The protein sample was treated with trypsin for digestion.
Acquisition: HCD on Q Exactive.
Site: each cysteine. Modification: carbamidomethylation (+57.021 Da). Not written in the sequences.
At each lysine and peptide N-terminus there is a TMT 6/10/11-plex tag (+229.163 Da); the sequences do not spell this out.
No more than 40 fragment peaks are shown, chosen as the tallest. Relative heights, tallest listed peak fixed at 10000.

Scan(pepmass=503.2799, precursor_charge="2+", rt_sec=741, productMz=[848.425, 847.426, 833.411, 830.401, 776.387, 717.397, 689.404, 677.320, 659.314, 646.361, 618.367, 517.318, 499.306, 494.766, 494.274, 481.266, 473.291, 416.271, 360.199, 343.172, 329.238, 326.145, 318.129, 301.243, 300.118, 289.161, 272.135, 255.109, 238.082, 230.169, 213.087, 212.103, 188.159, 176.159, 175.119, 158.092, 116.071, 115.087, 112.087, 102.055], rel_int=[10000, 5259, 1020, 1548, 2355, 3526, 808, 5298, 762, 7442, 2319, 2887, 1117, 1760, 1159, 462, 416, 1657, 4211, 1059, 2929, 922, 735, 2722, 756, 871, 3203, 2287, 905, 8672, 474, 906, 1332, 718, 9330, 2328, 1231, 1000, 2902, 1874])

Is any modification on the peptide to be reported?
No modifications to list.

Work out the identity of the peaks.
mz,ion
102.055,imm E
112.087,imm R-NH3
158.092,y1-NH3
175.119,y1
230.169,whole tag
272.135,y2-NH3
289.161,y2
300.118,internal STE-H2O
301.243,a1
318.129,internal STE
329.238,b1
343.172,y3-NH3
360.199,y3
416.271,b2
494.274,precursor-H2O 2+
494.766,precursor-NH3 2+
499.306,b3-H2O
517.318,b3
618.367,a4
646.361,b4
659.314,y6-H2O
677.320,y6
689.404,a5
717.397,b5

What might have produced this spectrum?
VSTEANR (firm, 99%)